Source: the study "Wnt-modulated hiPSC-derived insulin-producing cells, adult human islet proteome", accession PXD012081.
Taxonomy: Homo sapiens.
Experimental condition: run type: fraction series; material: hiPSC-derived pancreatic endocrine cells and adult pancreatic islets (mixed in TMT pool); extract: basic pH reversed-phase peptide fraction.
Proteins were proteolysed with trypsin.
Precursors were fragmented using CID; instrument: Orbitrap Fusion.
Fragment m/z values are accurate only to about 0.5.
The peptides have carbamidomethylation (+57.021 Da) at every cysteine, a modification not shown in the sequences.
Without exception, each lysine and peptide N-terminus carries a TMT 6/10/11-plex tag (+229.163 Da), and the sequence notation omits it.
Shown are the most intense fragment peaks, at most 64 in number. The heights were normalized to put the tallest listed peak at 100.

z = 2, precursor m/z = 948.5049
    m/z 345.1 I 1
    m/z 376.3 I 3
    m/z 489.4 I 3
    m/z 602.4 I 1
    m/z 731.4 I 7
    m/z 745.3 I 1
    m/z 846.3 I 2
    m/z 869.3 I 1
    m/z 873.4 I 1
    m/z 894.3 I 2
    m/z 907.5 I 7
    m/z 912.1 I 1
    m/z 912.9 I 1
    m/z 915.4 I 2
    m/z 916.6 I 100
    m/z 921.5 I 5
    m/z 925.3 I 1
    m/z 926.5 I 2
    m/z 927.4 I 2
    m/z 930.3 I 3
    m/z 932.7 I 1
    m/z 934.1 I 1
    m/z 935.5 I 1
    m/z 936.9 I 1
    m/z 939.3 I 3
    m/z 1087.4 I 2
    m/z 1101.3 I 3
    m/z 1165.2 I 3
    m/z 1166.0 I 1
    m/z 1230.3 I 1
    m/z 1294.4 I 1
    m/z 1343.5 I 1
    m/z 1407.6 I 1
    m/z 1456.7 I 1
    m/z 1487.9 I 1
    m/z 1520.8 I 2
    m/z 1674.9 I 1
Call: DM[+15.9949]TSEQLDEILK
Estimated confidence: 90%
Modified residues: oxidation on M2; Error: -0.6 ppm; Species: Homo sapiens; Order not shown by the fragments: D1-E5, Q6-D8
Explained peaks:
  376.3 y1
  489.4 y2
  602.4 y3
  731.4 y4
  1087.4 y7
  1407.6 b10
  939.3 precursor-H2O(2+)